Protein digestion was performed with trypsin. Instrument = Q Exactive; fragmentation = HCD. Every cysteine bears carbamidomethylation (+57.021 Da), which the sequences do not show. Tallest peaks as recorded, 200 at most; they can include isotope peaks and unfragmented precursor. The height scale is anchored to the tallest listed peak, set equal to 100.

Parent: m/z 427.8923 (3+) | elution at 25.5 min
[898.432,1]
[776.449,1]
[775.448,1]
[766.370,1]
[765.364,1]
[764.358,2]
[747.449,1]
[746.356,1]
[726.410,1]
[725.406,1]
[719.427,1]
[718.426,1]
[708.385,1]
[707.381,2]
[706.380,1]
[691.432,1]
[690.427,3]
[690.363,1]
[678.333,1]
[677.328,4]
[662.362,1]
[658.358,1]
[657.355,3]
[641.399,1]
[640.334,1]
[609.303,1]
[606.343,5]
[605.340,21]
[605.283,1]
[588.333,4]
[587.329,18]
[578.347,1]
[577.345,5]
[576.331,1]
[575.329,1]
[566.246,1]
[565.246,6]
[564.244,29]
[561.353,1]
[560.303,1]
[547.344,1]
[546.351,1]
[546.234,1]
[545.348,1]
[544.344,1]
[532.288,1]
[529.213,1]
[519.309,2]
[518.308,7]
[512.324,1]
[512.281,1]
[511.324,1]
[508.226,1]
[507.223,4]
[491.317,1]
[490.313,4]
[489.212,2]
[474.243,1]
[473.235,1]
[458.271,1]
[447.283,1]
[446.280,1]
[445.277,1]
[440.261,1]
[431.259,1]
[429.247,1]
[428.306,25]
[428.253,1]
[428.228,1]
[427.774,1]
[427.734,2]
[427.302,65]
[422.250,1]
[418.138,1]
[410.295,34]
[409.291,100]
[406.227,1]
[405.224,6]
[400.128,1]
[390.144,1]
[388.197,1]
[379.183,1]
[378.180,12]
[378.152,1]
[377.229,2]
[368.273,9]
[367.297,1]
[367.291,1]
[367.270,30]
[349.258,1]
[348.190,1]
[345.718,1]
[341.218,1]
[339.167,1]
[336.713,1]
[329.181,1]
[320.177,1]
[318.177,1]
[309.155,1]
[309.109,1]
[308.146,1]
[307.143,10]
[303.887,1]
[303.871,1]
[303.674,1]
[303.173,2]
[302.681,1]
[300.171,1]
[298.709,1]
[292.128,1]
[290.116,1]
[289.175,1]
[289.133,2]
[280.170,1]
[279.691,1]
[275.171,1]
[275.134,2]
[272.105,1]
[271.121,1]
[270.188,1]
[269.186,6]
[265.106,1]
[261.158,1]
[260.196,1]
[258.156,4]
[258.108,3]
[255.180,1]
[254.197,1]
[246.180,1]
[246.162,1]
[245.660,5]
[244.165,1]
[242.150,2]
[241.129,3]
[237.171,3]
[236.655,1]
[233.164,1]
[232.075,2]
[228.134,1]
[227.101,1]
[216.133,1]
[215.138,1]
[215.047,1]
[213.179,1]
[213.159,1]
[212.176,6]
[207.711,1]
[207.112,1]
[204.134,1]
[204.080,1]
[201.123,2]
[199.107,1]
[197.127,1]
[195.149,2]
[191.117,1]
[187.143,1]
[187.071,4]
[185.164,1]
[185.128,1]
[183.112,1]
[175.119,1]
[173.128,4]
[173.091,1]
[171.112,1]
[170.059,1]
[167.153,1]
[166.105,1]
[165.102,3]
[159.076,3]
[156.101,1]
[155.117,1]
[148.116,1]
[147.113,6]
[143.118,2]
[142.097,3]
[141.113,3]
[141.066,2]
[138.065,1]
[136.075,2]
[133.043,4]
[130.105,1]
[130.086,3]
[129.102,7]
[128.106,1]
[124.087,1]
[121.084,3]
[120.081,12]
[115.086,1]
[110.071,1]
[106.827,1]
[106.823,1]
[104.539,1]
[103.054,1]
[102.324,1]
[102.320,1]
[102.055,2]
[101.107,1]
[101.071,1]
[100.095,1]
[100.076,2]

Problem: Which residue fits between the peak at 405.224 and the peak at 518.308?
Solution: The match is leucine or isoleucine (L/I): gap 113.084, residue mass 113.084.

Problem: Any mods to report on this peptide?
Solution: No modifications to list.

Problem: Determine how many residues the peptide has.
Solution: Number of residues: 11.

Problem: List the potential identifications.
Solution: TRFISLGEACK
Confidence: very strong, 99%

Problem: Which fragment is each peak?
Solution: immonium K at 101.107, immonium E at 102.055, immonium F at 120.081, immonium F iso1 at 121.084, y1-H2O at 129.102, y1-NH3 at 130.086, y1-H2O iso1 at 130.105, immonium C(cam) at 133.043, y1 at 147.113, y1 iso1 at 148.116, b2-NH3 at 241.129, int(GEA) at 258.108, b2 at 258.156, y2-H2O at 289.133, y2-NH3 at 290.116, b5++ at 303.173, b5++ iso1 at 303.674, y2 at 307.143, y2 iso1 at 308.146, y6++ at 339.167, int(FIS) at 348.190, a3 at 377.229, y3 at 378.180, y3 iso1 at 379.183, b3-NH3 at 388.197, b3 at 405.224, b3 iso1 at 406.227, int(GEAC) at 418.138, y4-H2O at 489.212, a4 at 490.313, a4 iso1 at 491.317, y4 at 507.223, y4 iso1 at 508.226, b4 at 518.308, b4 iso1 at 519.309, y5-H2O at 546.234, y5 at 564.244, y5 iso1 at 565.246, y5 iso2 at 566.246, a5 at 577.345, a5 iso1 at 578.347, b5-H2O at 587.329, b5-H2O iso1 at 588.333, b5 at 605.340, b5 iso1 at 606.343, y6 at 677.328, y6 iso1 at 678.333, a6 at 690.427, a6 iso1 at 691.432, b6 at 718.426, b6 iso1 at 719.427, y7-H2O at 746.356, a7 at 747.449, y7 at 764.358, y7 iso1 at 765.364, y7 iso2 at 766.370, b7 at 775.448, b7 iso1 at 776.449

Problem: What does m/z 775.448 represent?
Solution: The peak at m/z 775.448 is assigned to b7, which represents the first 7 residues (TRFISLG), charge 1+.

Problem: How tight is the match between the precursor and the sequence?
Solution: Error +0.3 ppm vs. calculated m/z 427.8922.